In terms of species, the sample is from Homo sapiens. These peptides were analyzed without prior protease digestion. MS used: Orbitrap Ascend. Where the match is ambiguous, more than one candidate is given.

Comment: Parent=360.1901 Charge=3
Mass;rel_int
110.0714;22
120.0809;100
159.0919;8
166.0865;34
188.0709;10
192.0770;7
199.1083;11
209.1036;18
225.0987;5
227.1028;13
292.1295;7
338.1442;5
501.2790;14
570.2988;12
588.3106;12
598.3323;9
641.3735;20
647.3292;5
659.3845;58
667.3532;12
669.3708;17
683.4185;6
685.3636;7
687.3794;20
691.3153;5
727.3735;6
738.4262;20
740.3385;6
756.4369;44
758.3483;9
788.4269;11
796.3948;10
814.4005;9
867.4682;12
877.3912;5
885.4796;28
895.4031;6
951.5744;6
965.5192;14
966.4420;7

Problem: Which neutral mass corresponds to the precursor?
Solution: That works out to 1077.548 Da: (m/z − 1.00728) × 3.

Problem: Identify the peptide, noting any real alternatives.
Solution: RSKESVPEF
Estimated probability: 99%

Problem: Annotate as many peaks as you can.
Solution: y1 (166.0865) | b4 (501.2790) | b5 (588.3106) | b6 (687.3794) | b5-H2O (570.2988) | b6-H2O (669.3708) | a6 (659.3845) | Imm-F (120.0809)

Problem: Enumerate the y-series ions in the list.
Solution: y1.